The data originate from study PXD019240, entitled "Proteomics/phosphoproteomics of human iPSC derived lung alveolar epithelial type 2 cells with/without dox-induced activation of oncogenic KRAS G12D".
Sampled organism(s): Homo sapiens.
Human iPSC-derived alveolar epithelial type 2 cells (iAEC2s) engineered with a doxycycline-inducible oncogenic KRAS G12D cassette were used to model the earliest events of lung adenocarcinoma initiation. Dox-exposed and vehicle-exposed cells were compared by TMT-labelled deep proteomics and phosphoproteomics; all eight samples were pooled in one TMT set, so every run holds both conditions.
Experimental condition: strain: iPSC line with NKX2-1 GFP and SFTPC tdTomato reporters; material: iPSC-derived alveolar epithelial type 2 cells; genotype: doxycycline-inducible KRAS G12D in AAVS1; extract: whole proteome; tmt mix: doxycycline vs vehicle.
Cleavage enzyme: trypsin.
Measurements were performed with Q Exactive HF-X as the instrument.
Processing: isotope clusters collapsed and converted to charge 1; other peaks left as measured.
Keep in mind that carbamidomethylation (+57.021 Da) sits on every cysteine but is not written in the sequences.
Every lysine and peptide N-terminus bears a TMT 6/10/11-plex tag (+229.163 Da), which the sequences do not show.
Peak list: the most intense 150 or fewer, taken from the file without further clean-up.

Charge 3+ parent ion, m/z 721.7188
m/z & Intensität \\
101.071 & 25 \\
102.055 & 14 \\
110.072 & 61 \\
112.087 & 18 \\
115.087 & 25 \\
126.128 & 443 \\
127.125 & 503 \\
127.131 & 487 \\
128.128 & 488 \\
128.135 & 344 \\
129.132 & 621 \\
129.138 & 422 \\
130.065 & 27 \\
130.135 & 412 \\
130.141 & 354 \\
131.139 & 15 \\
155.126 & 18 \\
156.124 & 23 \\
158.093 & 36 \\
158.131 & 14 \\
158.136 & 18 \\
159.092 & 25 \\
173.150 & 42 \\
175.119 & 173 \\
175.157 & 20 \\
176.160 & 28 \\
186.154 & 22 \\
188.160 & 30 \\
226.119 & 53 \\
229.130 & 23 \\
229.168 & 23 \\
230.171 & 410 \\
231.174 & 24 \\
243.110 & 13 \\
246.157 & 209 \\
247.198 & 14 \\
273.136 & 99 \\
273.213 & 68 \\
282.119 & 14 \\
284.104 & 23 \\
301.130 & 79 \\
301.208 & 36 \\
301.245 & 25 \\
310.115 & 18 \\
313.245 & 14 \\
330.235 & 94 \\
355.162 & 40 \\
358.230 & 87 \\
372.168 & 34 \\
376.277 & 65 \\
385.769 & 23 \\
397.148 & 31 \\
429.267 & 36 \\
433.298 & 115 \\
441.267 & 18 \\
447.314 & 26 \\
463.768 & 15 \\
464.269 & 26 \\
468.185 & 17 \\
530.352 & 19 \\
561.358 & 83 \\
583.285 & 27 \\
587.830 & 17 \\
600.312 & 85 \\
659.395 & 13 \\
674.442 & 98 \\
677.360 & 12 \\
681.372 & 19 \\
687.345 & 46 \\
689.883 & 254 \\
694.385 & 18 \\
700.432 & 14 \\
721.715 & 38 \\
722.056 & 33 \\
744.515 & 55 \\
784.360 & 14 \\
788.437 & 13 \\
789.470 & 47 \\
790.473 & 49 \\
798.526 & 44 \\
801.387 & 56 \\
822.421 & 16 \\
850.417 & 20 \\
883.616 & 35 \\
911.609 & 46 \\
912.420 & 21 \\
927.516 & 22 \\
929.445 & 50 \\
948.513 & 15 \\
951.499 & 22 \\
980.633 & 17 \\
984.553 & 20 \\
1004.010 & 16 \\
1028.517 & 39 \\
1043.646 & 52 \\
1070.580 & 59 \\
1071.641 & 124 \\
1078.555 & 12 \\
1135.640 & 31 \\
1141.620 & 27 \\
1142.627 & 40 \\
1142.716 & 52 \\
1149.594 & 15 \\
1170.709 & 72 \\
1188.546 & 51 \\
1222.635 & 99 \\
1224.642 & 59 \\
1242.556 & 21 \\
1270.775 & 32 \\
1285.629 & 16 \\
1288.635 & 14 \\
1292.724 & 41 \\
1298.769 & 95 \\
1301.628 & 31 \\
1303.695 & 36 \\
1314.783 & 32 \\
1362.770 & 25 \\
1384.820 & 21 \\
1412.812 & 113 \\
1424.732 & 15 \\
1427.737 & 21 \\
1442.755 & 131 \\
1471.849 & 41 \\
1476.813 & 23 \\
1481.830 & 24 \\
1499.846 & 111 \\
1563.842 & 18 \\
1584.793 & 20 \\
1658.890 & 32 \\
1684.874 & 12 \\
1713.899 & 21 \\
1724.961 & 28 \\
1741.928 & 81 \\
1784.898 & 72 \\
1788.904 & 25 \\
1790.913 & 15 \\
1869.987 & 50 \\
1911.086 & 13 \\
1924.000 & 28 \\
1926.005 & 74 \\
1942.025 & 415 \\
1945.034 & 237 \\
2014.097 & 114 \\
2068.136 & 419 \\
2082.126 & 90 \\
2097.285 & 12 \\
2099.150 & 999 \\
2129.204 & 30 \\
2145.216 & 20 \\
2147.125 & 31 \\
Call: QM[Oxidation]KLCVQNSPQEAR
Confidence: 99%
Next best: -
Modifications: oxidation on M2 | Explained intensity: 53% | Backbone bonds with an ion: 11 of 13 | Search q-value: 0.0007 | Species: Homo sapiens | Measured neutral mass: 2162.135 Da | Residues whose order the peaks leave open: P10-E12
Assignments:
imm. Q	101.071
imm. E	102.055
imm. R-NH3	112.087
reporter	126.128
reporter	127.125
reporter	127.131
reporter	128.128
reporter	128.135
reporter	129.132
reporter	129.138
reporter	130.135
reporter	130.141
reporter	131.139
y1-NH3	158.093
y1	175.119
y2-NH3	229.130
tag ion	230.171
tag ion iso1	231.174
y2	246.157
a1	330.235
b1	358.230
b2-CH4SO	441.267
y5-NH3	583.285
y5	600.312
y6	687.345
y7-NH3	784.360
b3-CH4SO	798.526
y7	801.387
b4-CH4SO	911.609
y8-NH3	912.420
y8	929.445
y9	1028.517
b5-CH4SO	1071.641
b5	1135.640
b6-CH4SO	1170.709
y10	1188.546
b7-CH4SO	1298.769
y11	1301.628
b7	1362.770
b8-CH4SO	1412.812
b8	1476.813
b9-CH4SO	1499.846
b9	1563.842
y12	1658.890
b11-CH4SO	1724.961
y13-CH4SO	1741.928
y13-NH3	1788.904